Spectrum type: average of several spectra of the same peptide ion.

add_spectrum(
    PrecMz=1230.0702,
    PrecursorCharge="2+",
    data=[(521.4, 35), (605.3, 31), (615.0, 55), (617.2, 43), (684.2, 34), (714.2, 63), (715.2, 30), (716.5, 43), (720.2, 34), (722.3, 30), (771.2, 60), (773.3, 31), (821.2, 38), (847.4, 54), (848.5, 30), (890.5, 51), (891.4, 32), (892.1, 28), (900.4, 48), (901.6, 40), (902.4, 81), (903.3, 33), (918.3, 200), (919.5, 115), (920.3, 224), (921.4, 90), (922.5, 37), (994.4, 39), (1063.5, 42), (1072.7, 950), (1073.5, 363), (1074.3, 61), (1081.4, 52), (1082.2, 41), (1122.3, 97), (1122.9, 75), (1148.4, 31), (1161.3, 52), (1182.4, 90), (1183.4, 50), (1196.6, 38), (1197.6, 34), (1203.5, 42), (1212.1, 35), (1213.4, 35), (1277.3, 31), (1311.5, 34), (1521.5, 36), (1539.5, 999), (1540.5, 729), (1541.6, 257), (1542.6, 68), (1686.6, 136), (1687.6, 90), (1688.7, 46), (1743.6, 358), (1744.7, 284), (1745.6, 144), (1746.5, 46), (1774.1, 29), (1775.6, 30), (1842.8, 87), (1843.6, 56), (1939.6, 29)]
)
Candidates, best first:
  CIVPTCVGFPMETSFYYSSVTK 99%
Modifications: none
Explained intensity: 65%
Cleavages seen: 12 of 21
Taxon: Gallus gallus
Residues whose order the peaks leave open: C1-I2, P4-C6, P10-M11, Y17-K22
Marked peaks: y6 = 684.2 | y7 = 847.4 | y8 = 994.4 | y9 = 1081.4 | y10 = 1182.4 | y11 = 1311.5 | y13 = 1539.5 | y14 = 1686.6 | y15 = 1743.6 | y16 = 1842.8 | y19^2 = 1072.7 | y20^2 = 1122.3 | b6 = 617.2 | b8 = 773.3 | b9 = 920.3 | b11 = 1148.4 | b12 = 1277.3 | b16 = 1775.6 | y13-H2O = 1521.5 | b9-H2O = 902.4 | y7 isotope = 848.5 | b9 isotope = 921.4 | y10 isotope = 1183.4 | y13 isotope = 1540.5 | y14 isotope = 1687.6 | y15 isotope = 1744.7

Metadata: Derived from Gallus gallus. The experiment used CID for fragmentation. Fragment m/z values are accurate only to about 0.5.